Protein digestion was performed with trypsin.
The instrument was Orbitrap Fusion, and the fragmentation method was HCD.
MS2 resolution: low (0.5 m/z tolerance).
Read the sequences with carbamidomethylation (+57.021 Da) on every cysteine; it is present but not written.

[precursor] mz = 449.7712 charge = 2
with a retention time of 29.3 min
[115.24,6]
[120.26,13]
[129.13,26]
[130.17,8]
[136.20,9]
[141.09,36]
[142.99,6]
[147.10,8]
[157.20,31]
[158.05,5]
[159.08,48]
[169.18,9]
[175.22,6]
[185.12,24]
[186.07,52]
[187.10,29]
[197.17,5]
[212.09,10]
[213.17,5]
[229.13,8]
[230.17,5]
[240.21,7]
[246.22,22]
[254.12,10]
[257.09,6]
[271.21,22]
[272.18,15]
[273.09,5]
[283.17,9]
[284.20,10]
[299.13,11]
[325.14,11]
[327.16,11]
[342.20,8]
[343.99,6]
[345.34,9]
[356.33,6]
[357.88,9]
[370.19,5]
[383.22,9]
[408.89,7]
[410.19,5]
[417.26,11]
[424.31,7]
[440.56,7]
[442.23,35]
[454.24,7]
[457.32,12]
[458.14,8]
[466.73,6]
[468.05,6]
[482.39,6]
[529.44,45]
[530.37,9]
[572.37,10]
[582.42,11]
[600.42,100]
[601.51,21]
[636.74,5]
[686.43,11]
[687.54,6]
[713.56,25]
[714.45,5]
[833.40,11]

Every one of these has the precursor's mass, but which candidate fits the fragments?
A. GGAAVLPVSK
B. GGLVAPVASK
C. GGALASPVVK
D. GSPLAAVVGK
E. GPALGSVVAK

C, i.e. GGALASPVVK.

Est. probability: 99%
Fragment matches:
147.10 → y1
246.22 → y2
345.34 → y3
442.23 → y4
529.44 → y5
600.42 → y6
713.56 → y7
115.24 → b2
186.07 → b3
299.13 → b4
370.19 → b5
457.32 → b6
129.13 → y1-H2O
229.13 → y2-NH3
424.31 → y4-H2O
582.42 → y6-H2O
271.21 → a4
530.37 → y5 isotope
601.51 → y6 isotope
714.45 → y7 isotope